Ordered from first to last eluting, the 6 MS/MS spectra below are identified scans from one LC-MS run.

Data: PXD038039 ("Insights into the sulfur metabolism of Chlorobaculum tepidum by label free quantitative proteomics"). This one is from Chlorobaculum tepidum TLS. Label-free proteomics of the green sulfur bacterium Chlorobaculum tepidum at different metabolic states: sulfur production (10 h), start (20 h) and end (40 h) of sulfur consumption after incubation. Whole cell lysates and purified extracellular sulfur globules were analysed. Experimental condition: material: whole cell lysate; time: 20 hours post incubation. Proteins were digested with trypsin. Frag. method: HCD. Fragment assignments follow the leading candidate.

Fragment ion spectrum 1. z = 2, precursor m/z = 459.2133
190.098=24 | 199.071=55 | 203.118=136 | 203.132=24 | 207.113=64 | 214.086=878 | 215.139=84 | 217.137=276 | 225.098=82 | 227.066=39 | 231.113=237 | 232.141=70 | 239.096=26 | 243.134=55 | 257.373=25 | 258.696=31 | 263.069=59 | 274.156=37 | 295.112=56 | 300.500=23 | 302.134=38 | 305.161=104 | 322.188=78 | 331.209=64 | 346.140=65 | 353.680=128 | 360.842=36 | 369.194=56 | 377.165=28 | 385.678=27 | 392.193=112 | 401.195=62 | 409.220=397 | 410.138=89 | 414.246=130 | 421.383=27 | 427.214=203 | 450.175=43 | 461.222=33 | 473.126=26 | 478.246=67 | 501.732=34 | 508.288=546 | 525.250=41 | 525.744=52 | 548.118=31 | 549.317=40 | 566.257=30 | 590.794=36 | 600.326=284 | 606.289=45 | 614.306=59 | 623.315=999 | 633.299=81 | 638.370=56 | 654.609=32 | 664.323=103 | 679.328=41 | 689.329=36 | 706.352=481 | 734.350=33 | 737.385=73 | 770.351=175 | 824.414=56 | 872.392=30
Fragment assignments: b2-64 = 231.113, b2 = 295.112, internal DVS = 302.134, y2-17 = 305.161, y2 = 322.188, b3-64 = 346.140, y6-64^2+ = 353.680, y6-17^2+ = 377.165, y6^2+ = 385.678, y3-17 = 392.193, y3 = 409.220, b3 = 410.138, precursor-64^2+ = 427.214, y4 = 508.288, y5-17 = 606.289, y5 = 623.315, y6-64 = 706.352, y6 = 770.351
Putative IDs:
- FM[Oxidation]DVSFR 99%
Calculated mass: 916.4113 Da
Neutral mass: 916.412 Da
Residues whose order the peaks leave open: F6-R7

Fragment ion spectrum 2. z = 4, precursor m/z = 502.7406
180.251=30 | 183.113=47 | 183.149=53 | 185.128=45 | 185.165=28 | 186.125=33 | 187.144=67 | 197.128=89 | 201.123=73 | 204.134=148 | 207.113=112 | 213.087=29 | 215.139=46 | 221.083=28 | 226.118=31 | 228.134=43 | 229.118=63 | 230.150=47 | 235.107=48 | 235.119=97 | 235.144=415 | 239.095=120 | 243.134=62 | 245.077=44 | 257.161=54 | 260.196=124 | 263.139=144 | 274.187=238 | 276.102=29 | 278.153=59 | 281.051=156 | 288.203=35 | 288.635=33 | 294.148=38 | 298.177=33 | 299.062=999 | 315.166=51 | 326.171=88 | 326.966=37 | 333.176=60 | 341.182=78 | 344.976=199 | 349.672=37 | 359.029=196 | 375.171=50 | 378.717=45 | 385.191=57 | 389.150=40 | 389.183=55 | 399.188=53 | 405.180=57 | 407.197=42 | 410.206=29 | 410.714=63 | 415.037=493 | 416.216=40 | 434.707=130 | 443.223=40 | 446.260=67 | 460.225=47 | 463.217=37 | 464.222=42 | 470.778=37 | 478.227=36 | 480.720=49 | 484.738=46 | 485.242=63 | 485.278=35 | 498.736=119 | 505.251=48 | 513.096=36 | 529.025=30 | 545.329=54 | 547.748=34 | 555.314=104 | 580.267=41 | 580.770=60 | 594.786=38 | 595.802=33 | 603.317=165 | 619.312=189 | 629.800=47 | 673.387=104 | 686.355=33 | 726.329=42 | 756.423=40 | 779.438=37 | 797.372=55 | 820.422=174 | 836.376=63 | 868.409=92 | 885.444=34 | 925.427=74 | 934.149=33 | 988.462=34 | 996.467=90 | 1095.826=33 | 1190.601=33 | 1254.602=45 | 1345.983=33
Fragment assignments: a2 = 235.144, b2 = 263.139, y2 = 278.153, y3-18 = 389.183, y3 = 407.197, y5 = 603.317, b12^2+ = 629.800, y6-64 = 686.355, y8-64 = 885.444, b9 = 988.462, y11-64 = 1190.601, y11 = 1254.602
Putative IDs:
- VYAGPEHPHAAQM[Oxidation]PVEMK 90%
Calculated mass: 2006.9343 Da
Neutral mass: 2006.933 Da
Residues whose order the peaks leave open: V1-Y2, A3-H7, P8-H9, A10-Q12, P14-V15, M17-K18

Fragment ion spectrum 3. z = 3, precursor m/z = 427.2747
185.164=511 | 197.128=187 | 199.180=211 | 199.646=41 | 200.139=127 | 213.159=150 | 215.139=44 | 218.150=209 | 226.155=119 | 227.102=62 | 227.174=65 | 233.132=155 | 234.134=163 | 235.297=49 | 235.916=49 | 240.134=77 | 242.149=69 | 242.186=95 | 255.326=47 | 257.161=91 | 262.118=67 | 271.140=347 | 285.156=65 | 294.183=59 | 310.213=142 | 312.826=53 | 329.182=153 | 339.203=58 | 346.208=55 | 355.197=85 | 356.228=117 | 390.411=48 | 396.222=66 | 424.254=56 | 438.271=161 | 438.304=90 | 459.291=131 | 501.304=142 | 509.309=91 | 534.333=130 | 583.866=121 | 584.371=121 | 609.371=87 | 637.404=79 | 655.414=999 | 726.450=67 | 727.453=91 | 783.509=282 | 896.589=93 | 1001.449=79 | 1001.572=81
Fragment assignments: a2 = 185.164, internal PV = 197.128, y2-18 = 200.139, b2 = 213.159, y2 = 218.150, internal KP = 226.155, internal LQ = 242.149, a3 = 242.186, internal VGN = 271.140, internal GNI = 285.156, internal PVL = 310.213, y3-17 = 329.182, y3 = 346.208, internal NIK = 356.228, internal PVLQ = 438.271, internal IKPV = 438.304, y4 = 459.291, internal PVLQA = 509.309, y10^2+ = 534.333, y11^2+ = 583.866, y11^2+ isotope = 584.371, y6 = 655.414, y7 = 783.509, y8 = 896.589
Putative IDs:
- IVGNIKPVLQAK 99%
Calculated mass: 1278.8024 Da
Neutral mass: 1278.802 Da
Residues whose order the peaks leave open: G3-N4, P7-V8, A11-K12

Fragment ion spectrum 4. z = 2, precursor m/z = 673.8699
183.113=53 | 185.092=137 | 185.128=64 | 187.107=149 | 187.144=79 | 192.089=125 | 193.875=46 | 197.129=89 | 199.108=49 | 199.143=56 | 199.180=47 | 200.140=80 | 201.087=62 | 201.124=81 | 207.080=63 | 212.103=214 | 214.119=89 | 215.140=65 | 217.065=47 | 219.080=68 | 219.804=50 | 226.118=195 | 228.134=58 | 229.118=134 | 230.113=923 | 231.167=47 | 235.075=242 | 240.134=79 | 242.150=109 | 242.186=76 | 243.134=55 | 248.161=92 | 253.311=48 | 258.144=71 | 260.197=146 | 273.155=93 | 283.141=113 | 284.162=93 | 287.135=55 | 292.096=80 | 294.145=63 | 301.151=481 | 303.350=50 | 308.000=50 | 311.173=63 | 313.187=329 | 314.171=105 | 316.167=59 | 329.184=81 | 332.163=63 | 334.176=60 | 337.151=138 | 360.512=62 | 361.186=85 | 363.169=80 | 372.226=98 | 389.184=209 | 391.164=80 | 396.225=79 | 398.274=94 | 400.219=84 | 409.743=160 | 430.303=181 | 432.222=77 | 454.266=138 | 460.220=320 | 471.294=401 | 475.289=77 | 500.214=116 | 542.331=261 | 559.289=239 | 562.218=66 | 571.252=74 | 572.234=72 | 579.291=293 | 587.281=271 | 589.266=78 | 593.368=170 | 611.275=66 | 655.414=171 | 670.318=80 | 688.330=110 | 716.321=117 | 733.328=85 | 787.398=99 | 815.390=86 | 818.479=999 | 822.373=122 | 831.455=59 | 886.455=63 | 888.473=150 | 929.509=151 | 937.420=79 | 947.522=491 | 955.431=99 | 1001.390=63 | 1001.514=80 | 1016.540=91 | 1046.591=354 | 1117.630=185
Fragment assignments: b3-18 = 212.103, internal AAA = 214.119, b3 = 230.113, internal AAV = 242.150, y2-18 = 242.186, y2 = 260.197, a4 = 273.155, b4-18 = 283.141, b4 = 301.151, internal AAAV = 313.187, internal YAV = 334.176, internal QYA = 363.169, a5 = 372.226, internal PQY = 389.184, b5 = 400.219, y7^2+ = 409.743, y4 = 430.303, internal PQYA = 460.220, internal PQYAV = 559.289, y5 = 593.368, y7 = 818.479, y8-18 = 929.509, y8 = 947.522, y9 = 1046.591, y10 = 1117.630
Putative IDs:
- SAAAVEPQYAVLK 99%
Calculated mass: 1345.7242 Da
Neutral mass: 1345.725 Da
Residues whose order the peaks leave open: S1-A3, P7-Q8, A10-V11, L12-K13
Probably co-isolated: SIEKAEIDMSTVEPEGER, charge 3, m/z 673.99; its peaks: b2 = 201.124, y3 = 361.186, y5 = 587.281, y6 = 716.321, y7 = 815.390, b8 = 886.455

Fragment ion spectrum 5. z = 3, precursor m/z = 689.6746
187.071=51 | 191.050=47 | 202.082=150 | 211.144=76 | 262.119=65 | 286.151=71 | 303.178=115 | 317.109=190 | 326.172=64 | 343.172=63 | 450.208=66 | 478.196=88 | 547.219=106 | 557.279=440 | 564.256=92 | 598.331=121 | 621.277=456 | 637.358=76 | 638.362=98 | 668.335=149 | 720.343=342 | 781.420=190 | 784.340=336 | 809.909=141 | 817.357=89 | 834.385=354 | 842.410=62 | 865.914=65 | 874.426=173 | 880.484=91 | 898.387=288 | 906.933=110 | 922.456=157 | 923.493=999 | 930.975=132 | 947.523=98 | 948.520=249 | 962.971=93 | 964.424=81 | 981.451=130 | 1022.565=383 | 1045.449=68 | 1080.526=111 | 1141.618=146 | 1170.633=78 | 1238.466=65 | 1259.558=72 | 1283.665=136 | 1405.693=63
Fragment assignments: internal EG = 187.071, internal PI = 211.144, internal FN = 262.119, y2-17 = 286.151, y2 = 303.178, internal PID = 326.172, internal EGR = 343.172, y3 = 450.208, y5-64 = 557.279, y4 = 564.256, b6 = 598.331, y5 = 621.277, y6-64 = 720.343, y6 = 784.340, y7-64 = 834.385, y7 = 898.387, b9 = 923.493, y16-64^2+ = 930.975, y16^2+ = 962.971, y8-64 = 981.451, b10 = 1022.565, y8 = 1045.449, y9-64 = 1080.526, y10 = 1259.558, b12 = 1283.665, y12-64 = 1405.693
Putative IDs:
- AALEGRPIDVFNYGNM[Oxidation]QR 99%
Calculated mass: 2066.0004 Da
Neutral mass: 2066.002 Da
Residues whose order the peaks leave open: L3-R6, P7-I8, Q17-R18

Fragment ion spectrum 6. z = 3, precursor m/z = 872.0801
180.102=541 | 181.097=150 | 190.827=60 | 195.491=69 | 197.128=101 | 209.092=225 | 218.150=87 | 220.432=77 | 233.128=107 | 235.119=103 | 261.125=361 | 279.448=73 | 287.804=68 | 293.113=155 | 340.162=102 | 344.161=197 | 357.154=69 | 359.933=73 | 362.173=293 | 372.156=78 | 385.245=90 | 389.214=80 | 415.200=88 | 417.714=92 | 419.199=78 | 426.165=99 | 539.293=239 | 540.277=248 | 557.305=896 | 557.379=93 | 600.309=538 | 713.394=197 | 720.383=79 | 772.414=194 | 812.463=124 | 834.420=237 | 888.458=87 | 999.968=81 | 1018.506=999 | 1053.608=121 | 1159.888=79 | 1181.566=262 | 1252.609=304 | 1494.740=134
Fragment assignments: b2-64 = 197.128, a2 = 233.128, internal PH = 235.119, b2 = 261.125, internal YE = 293.113, b3-18 = 344.161, b3 = 362.173, b4-18 = 415.200, y8^2+ = 417.714, internal FDY = 426.165, y6 = 600.309, y8 = 834.420, y10 = 1018.506, y11 = 1181.566, y12 = 1252.609, y14 = 1494.740
Putative IDs:
- LM[Oxidation]TAVFDYYELAYPSPHPSPSGR 90%
Calculated mass: 2613.2210 Da
Neutral mass: 2613.218 Da
Residues whose order the peaks leave open: L1-M2, A4-Y9, E10-L11, P14-S15, P16-H17, P18-R23